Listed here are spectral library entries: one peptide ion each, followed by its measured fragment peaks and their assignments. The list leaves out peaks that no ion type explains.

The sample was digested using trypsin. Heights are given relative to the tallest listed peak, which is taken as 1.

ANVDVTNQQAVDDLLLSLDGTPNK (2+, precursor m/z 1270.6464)
186.09 : 0.37 (b2)
212.10 : 0.10 (internal PN)
285.15 : 0.15 (b3)
329.15 : 0.09 (internal NVD)
358.21 : 0.85 (y3)
383.16 : 0.11 (b4-NH3)
400.18 : 0.54 (b4)
459.26 : 0.08 (y4)
471.25 : 0.12 (a5)
482.22 : 0.12 (b5-NH3)
499.25 : 0.27 (b5)
516.28 : 0.38 (y5)
582.28 : 0.10 (b6-H2O)
600.30 : 0.16 (b6)
631.30 : 0.38 (y6)
696.33 : 0.10 (b7-H2O)
714.34 : 0.12 (b7)
744.39 : 0.29 (y7)
813.41 : 0.11 (y8-H2O)
825.38 : 0.18 (b8-NH3)
831.42 : 1.00 (y8)
842.40 : 0.24 (b8)
944.50 : 0.59 (y9)
953.43 : 0.17 (b9-NH3)
970.46 : 0.16 (b9)
1024.47 : 0.15 (b10-NH3)
1041.49 : 0.15 (b10)
1057.59 : 0.38 (y10)
1123.54 : 0.09 (b11-NH3)
1170.67 : 0.24 (y11)
1285.70 : 0.24 (y12)
1382.71 : 0.08 (y13-H2O)
1400.73 : 0.67 (y13)
1499.80 : 0.43 (y14)
1570.83 : 0.55 (y15)
1698.89 : 0.20 (y16)
Probability: 99%